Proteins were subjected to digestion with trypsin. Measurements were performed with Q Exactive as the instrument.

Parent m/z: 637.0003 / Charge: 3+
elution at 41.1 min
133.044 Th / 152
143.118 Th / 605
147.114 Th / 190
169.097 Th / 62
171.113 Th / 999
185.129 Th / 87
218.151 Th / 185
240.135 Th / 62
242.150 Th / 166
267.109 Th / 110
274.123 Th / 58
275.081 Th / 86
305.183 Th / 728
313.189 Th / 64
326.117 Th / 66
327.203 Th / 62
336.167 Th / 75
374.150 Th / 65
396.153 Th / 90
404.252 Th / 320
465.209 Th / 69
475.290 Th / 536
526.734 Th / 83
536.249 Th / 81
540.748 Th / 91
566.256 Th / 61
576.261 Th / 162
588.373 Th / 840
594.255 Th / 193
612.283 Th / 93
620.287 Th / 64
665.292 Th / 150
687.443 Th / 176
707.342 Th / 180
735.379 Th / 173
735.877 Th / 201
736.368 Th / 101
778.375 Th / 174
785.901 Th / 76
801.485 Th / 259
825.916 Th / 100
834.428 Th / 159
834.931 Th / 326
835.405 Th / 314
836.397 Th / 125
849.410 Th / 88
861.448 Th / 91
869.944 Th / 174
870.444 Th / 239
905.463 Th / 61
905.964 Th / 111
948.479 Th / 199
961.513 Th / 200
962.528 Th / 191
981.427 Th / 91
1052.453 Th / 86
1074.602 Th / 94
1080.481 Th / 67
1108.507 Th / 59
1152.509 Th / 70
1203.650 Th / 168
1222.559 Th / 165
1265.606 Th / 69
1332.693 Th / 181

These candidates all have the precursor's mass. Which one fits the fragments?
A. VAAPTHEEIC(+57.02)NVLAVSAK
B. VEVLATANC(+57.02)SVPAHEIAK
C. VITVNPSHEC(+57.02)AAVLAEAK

Candidate A: VAAPTHEEIC(+57.02)NVLAVSAK.

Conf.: high
Matched peaks: 147.114 y1 +K, 218.151 y2 +A, 305.183 y3 +S, 404.252 y4 +V, 475.290 y5 +A, 588.373 y6 +L, 687.443 y7 +V, 801.485 y8 +N, 961.513 y9 +C(+57.02), 1074.602 y10 +I, 1203.650 y11 +E, 1332.693 y12 +E, 735.379 y13++ +H, 785.901 y14++ +T, 834.428 y15++ +P, 869.944 y16++ +A, 905.463 y17++ +A, 171.113 b2 +VA, 242.150 b3 +A, 835.405 b8, 948.479 b9 +I, 1108.507 b10 +C(+57.02), 1222.559 b11 +N, 825.916 y15-NH3++, 143.118 a2, 169.097 int AP, 185.129 int LA, 240.135 int AAP, 267.109 int HE, 274.123 int IC(+57.02), 275.081 int C(+57.02)N, 327.203 int NVL, 336.167 int PTH, 374.150 int C(+57.02)NV, 396.153 int HEE, 465.209 int PTHE, 594.255 int PTHEE, 707.342 int PTHEEI, 133.044 C(cam) immonium, 735.877 y13++ isotope, 870.444 y16++ isotope, 905.964 y17++ isotope